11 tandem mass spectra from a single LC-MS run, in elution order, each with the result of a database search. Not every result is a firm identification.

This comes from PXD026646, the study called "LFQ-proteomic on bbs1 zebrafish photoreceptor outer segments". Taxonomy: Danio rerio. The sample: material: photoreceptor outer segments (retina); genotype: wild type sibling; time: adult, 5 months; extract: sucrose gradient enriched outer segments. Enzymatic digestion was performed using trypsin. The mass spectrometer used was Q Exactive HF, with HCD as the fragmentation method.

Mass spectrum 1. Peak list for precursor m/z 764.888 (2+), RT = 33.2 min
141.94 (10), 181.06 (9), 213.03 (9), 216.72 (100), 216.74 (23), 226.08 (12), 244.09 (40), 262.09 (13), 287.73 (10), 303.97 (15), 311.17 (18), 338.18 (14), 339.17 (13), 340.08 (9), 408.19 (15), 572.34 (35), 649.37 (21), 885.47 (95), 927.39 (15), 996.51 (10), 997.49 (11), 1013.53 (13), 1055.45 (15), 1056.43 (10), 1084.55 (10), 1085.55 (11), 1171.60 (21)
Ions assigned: 226.08 is b2-H2O, 244.09 is b2, 339.17 is b3-H2O, 572.34 is y5, 885.47 is y8, 996.51 is y9-NH3, 1013.53 is y9, 1171.60 is y11
Candidate peptides:
#1 ENISAQPSEPSIQK at M+1 90%
Calculated mass: 1526.7577 Da

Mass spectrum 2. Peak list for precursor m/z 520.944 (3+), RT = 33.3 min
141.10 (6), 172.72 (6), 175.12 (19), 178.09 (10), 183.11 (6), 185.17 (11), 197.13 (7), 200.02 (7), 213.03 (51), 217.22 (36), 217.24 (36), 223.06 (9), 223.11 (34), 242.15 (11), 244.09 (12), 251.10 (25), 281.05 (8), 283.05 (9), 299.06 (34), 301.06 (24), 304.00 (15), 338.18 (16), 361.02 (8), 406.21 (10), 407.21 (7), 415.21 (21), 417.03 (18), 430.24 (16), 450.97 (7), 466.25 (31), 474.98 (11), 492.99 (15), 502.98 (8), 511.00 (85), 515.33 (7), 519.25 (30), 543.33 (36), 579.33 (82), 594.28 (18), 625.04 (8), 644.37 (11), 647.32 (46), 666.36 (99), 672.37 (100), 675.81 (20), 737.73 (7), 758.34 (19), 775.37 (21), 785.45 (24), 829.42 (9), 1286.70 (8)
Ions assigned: 175.12 is y1, 430.24 is b4, 515.33 is a5, 519.25 is y4, 543.33 is b5, 644.37 is a6, 647.32 is y5, 672.37 is b6, 758.34 is y6-NH3, 775.37 is y6, 785.45 is b7
Candidate peptides:
#1 RSVSLELQQSQER at M+1 99%
Calculated mass: 1558.8063 Da

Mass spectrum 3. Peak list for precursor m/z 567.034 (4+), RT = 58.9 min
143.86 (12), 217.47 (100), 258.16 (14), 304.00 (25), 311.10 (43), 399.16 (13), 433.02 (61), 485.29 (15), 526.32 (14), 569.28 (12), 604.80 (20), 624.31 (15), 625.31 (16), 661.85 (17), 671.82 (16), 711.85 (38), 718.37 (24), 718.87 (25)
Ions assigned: 569.28 is y9²⁺, 604.80 is y10²⁺, 624.31 is y5, 625.31 is y5 13C, 718.37 is y12²⁺, 718.87 is y12²⁺ 13C
Candidate peptides:
#1 EIETEAGVNLAELRDPQHDK at M+1 60%
#2 anything else 40%

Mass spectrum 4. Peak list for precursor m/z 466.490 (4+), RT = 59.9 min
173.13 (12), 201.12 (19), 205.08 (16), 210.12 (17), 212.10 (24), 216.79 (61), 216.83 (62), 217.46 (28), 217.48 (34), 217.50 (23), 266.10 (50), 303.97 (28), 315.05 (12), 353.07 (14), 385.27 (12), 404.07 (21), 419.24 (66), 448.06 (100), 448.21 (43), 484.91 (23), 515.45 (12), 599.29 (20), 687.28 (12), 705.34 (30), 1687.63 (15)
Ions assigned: 210.12 is y3²⁺, 419.24 is y3, 599.29 is y9²⁺, 705.34 is y11²⁺
Candidate peptides:
#1 KIPNPDHFEDLHPFR at M+1 60%
#2 anything else 40%

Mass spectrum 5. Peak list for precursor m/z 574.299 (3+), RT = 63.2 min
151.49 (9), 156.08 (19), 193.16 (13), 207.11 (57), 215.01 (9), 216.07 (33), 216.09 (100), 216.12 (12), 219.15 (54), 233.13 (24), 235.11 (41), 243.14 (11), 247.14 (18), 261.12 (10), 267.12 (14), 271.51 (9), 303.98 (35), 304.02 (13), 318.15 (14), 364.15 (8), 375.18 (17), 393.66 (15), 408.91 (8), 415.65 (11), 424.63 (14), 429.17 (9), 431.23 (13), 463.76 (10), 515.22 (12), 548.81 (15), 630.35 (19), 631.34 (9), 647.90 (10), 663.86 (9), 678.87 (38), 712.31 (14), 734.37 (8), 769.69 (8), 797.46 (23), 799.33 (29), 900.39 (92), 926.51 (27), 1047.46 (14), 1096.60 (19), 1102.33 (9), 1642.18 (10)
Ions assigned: 207.11 is a2, 235.11 is b2, 318.15 is internal PYG, 364.15 is b3, 463.76 is y8²⁺, 548.81 is y10²⁺, 630.35 is y11²⁺, 678.87 is y12²⁺, 734.37 is y13-H2O²⁺, 797.46 is y7, 926.51 is y8, 1096.60 is y10
Candidate peptides:
#1 YAEPYGIESAHTLIR at M+1 80%
#2 anything else 20%

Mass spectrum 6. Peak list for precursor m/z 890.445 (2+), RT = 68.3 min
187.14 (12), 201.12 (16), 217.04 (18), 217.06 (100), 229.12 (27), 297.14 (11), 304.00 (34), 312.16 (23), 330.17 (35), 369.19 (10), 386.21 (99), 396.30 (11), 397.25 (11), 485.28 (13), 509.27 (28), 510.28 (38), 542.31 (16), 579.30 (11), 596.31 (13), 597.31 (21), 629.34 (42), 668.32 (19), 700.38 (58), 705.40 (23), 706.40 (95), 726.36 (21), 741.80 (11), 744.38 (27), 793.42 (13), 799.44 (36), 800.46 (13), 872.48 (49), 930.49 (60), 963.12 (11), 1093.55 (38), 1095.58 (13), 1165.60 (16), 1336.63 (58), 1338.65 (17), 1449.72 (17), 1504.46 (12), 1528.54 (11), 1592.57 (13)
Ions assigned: 201.12 is a2, 229.12 is b2, 312.16 is b3-H2O, 330.17 is b3, 369.19 is y3-NH3, 386.21 is y3, 485.28 is y4, 542.31 is y5, 629.34 is y6, 668.32 is b7-H2O, 700.38 is y7, 799.44 is y8, 930.49 is y9, 1093.55 is y10, 1336.63 is y13, 1449.72 is y14
Candidate peptides:
#1 VETIGDAYMVASGVPNR at M+1 99%
Calculated mass: 1777.8669 Da

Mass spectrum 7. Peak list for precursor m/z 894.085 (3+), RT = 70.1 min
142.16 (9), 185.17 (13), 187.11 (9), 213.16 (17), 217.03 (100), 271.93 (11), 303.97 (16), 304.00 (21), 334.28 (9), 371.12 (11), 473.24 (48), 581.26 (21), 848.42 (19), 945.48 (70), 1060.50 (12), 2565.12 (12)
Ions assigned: 185.17 is a2, 187.11 is internal VS, 213.16 is b2, 473.24 is y9²⁺, 581.26 is y5, 848.42 is y8, 945.48 is y9, 1060.50 is y10
Candidate peptides:
#1 VLVSGPATDYEVN(+0.98)GTDDPPAVEMSSK at M+1 60%
#2 anything else 40%

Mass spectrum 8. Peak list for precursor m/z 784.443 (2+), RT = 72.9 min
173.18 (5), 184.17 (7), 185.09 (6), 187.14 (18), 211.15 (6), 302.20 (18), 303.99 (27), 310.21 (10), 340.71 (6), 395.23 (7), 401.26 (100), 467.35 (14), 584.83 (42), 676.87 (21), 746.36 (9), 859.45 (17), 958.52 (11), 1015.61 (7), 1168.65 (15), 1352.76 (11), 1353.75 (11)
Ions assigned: 187.14 is a2, 310.21 is internal PLV, 395.23 is internal IPSP, 584.83 is y10²⁺, 676.87 is y12²⁺, 746.36 is y6, 859.45 is y7, 958.52 is y8, 1168.65 is y10, 1352.76 is y12
Candidate peptides:
#1 TIPSPLVLNQEEVK at M+1 90%
Calculated mass: 1565.8665 Da

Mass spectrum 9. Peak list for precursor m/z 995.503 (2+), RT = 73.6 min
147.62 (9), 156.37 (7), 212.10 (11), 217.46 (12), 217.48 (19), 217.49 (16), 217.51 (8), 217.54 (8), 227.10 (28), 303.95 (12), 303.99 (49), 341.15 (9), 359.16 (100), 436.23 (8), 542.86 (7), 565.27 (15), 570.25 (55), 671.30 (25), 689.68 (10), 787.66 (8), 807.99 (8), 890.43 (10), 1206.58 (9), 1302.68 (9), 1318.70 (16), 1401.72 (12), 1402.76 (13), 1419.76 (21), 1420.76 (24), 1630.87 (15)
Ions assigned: 212.10 is internal PN, 227.10 is internal EP, 341.15 is y3-H2O, 359.16 is y3, 436.23 is b4, 565.27 is b5, 570.25 is y5, 671.30 is y6, 890.43 is b8, 1318.70 is b12, 1401.72 is b13-H2O, 1419.76 is b13, 1420.76 is b13 13C, 1630.87 is b15
Candidate peptides:
#1 GHLQEPEVTLTLTPNPEN at M+1 90%
Calculated mass: 1987.9851 Da

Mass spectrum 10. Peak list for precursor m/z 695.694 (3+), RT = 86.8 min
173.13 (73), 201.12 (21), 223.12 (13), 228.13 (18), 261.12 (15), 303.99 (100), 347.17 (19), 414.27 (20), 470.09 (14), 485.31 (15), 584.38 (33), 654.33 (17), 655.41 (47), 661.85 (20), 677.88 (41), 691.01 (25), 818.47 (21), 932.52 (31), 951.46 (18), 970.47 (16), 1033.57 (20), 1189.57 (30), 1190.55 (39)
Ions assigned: 228.13 is internal VAG, 414.27 is y4, 485.31 is y5, 584.38 is y6, 655.41 is y7, 818.47 is y8, 932.52 is y9, 1033.57 is y10
Candidate peptides:
#1 SGTFSPYLQATNYAVAGPLK 90%
Calculated mass: 2084.0579 Da

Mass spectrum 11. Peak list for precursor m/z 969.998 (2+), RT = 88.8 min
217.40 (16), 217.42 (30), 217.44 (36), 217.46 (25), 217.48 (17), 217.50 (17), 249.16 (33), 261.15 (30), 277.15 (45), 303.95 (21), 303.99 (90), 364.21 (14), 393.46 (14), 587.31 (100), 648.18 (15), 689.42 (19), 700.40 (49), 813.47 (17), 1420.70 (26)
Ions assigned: 249.16 is a2, 261.15 is y2, 277.15 is b2, 587.31 is y6, 700.40 is y7, 1420.70 is y13
Candidate peptides:
#1 YLIQDTDEFILPTGANK at M+1 90%
Calculated mass: 1936.9782 Da